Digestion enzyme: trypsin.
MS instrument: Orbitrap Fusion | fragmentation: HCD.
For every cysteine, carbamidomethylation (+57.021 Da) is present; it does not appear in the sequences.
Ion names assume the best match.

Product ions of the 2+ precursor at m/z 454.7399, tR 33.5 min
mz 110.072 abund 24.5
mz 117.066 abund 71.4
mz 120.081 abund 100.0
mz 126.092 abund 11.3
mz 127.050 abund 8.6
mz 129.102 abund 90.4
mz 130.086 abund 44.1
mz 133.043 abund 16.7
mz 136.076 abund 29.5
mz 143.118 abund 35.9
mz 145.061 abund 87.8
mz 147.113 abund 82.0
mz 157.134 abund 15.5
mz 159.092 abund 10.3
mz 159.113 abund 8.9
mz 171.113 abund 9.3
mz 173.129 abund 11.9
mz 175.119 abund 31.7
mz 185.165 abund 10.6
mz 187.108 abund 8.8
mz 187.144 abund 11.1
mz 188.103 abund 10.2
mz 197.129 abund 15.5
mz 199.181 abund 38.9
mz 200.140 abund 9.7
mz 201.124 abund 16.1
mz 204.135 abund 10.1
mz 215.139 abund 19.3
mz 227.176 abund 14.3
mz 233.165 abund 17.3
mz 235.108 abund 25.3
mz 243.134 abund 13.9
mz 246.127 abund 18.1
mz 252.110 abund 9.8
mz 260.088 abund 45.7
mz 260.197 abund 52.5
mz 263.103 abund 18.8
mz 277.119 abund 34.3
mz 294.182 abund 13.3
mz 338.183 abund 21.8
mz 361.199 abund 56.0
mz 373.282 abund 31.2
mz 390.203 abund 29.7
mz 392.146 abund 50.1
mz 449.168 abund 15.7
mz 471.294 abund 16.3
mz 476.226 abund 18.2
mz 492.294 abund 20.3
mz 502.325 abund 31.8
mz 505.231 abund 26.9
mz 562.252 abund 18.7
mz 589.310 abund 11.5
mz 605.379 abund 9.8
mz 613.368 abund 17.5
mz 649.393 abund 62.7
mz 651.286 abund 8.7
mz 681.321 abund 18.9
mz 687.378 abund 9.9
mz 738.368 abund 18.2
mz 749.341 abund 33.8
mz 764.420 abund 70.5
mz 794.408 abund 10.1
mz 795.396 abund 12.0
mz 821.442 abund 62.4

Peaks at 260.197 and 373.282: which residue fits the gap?
The interval measures 113.085 and matches leucine or isoleucine (L/I), residue mass 113.084.

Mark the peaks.
147.113 (y1) | 260.197 (y2) | 373.282 (y3) | 502.325 (y4) | 649.393 (y5) | 764.420 (y6) | 821.442 (y7) | 145.061 (b2) | 260.088 (b3) | 129.102 (y1-H2O) | 130.086 (y1-NH3) | 127.050 (b2-H2O) | 117.066 (a2) | 199.181 (internal-LI-CO) | 215.139 (internal-EL-CO) | 227.176 (internal-LI) | 235.108 (internal-DF-CO) | 243.134 (internal-EL) | 263.103 (internal-DF) | 277.119 (internal-FE) | 390.203 (internal-FEL) | 392.146 (internal-DFE) | 449.168 (internal-GDFE) | 505.231 (internal-DFEL) | 120.081 (F immonium)

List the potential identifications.
SGDFELIK (99%)

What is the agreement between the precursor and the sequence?
Using the theoretical m/z of 454.7398, one obtains an error of +0.2 ppm.

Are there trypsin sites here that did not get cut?
Missed sites: 0.

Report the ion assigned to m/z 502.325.
m/z: 502.325 | Ion: y4 | Description: the last 4 residues (ELIK), charge 1+